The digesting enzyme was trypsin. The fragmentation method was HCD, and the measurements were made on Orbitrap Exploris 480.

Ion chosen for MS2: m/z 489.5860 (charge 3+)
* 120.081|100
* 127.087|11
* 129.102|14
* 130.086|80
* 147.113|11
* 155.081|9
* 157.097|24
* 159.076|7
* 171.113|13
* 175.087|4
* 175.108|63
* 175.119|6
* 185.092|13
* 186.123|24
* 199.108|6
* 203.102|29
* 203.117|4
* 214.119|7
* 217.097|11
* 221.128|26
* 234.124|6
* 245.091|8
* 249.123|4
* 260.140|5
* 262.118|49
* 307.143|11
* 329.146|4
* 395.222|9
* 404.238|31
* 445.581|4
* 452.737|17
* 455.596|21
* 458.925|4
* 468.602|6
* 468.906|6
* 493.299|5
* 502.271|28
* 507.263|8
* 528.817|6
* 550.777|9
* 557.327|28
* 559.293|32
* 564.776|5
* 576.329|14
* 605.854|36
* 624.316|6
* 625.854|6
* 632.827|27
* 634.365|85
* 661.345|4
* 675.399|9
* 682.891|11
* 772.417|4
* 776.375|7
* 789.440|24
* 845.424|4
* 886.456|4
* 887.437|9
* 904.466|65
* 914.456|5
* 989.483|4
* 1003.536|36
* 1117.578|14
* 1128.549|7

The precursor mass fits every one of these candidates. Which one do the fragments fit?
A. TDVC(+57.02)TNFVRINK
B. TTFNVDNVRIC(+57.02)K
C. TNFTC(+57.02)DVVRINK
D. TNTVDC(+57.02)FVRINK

TTFNVDNVRIC(+57.02)K, option B. b and y ions matched: 1 for A, 14 for B, 3 for C and 1 for D.

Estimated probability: 99%
Fragment annotation:
120.081 → imm(F)
129.102 → y1-H2O
130.086 → y1-NH3
147.113 → y1
175.108 → a2
185.092 → b2-H2O
186.123 → int NV-CO
203.102 → b2
214.119 → int NV
221.128 → int TF-CO
234.124 → int FN-CO
249.123 → int TF
262.118 → int FN
307.143 → y2
329.146 → int NVD
395.222 → y6²⁺
452.737 → y7²⁺
502.271 → y8²⁺
550.777 → y9-NH3²⁺
559.293 → y9²⁺
576.329 → y4
624.316 → y10-NH3²⁺
632.827 → y10²⁺
675.399 → y5
772.417 → y6-NH3
789.440 → y6
886.456 → y7-H2O
887.437 → y7-NH3
904.466 → y7
1003.536 → y8
1117.578 → y9